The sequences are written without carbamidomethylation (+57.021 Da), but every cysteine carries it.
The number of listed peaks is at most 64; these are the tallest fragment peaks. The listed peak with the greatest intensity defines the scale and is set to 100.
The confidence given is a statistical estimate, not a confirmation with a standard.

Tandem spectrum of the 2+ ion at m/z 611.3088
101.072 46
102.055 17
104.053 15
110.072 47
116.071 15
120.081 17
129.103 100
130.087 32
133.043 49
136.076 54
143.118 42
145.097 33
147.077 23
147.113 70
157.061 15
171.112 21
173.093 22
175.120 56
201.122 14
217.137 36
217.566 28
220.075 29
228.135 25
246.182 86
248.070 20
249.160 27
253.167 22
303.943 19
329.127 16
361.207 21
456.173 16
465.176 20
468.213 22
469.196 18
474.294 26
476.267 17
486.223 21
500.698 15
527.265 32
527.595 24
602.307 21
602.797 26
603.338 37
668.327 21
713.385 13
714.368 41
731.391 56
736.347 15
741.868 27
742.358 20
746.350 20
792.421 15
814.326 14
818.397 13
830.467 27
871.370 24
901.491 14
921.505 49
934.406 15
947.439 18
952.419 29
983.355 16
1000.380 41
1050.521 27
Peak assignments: 175.120 y1 +R, 476.267 y4 +MGL, 736.347 y6 +ME, 952.419 y8 +SE, 746.350 b6, 934.406 b8 +MG, 253.167 b2-NH3, 602.307 prec-H2O++, 602.797 prec-NH3++, 102.055 Imm-E, 104.053 Imm-M
Sequences that fit:
#1 LRSEMEMGLR (0.90)
Mods: none
Elemental formula: C49H88N16O16S2
Theoretical neutral mass: 1220.6006 Da
Precursor mass error: +2.0 ppm
Cleavages seen: 5 of 9
Source protein: Hexokinase-1 (Hk1, P17710)
Protein positions: 547-556
Organism: Mus musculus
Residues the ladder does not order: L1-R2, S3-E4, M5-E6, M7-G8
Looks chimeric with: CSVQHDSNAVQELDVK (3+), giving 147.113 y1, 246.182 y2, 248.070 b2, 361.207 y3, 474.294 y4, 603.338 y5, 731.391 y6, 830.467 y7

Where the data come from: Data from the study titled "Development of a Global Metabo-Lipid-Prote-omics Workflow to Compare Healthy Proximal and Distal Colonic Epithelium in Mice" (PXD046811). Species: Mus musculus. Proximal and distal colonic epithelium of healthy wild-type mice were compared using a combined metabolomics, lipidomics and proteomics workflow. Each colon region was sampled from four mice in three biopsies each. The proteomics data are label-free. Sample details: genotype: wild type; health: healthy. The enzyme used for digestion was trypsin. Acquired on Q Exactive HF-X with HCD.